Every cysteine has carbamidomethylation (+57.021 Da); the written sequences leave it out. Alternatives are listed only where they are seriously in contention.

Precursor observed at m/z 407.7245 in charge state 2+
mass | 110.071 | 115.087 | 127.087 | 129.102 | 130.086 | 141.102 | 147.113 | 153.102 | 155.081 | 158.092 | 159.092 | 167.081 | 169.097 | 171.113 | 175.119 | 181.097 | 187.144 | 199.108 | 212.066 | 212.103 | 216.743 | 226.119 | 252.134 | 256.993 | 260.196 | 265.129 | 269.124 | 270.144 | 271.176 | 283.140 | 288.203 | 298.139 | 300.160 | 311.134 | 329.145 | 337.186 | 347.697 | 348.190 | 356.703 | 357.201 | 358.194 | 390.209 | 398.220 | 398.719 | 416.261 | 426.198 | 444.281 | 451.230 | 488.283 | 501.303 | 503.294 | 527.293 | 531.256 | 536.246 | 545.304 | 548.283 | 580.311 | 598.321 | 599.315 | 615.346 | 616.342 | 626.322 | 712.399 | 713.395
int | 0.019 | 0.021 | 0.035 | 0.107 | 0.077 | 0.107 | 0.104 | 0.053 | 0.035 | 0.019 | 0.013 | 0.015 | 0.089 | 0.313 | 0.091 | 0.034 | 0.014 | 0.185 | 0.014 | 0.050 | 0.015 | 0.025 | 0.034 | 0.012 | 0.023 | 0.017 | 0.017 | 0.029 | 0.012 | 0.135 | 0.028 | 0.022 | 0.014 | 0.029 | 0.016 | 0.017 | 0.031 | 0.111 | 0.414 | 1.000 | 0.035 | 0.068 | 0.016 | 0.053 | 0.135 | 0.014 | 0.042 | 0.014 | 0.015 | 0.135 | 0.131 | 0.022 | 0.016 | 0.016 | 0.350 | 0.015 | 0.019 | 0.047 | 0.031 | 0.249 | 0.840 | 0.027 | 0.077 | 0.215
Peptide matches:
1. TPAEQLR	confident, 99%
Mass error: -0.0 ppm
Cleavages seen: 6 of 6
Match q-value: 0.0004
Precursor neutral mass: 813.434 Da
Stretches of unproven order: none
Marked peaks: {"175.119": "y1 +R", "288.203": "y2 +L", "416.261": "y3 +Q", "545.304": "y4 +E", "616.342": "y5 +A", "713.395": "y6 +P", "357.201": "y6++", "199.108": "b2 +TP", "270.144": "b3 +A", "158.092": "y1-NH3", "271.176": "y2-NH3", "527.293": "y4-H2O", "599.315": "y5-NH3", "300.160": "y5-NH3++", "181.097": "b2-H2O", "252.134": "b3-H2O", "171.113": "a2", "398.719": "p-H2O++", "141.102": "int. PA-CO", "169.097": "int. PA", "298.139": "int. PAE", "311.134": "int. AEQ-H2O", "329.145": "int. AEQ", "426.198": "int. PAEQ"}

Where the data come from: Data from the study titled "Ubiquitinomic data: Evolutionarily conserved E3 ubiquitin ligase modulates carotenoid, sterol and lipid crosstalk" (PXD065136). The specimen is from Phaffia rhodozyma. Conditions of this sample: strain: CBS 6938; material: cells; time: 12 h culture; extract: K-ε-GG ubiquitin remnant peptide enrichment. Proteins were proteolysed with trypsin. Setup: Q Exactive HF-X, HCD.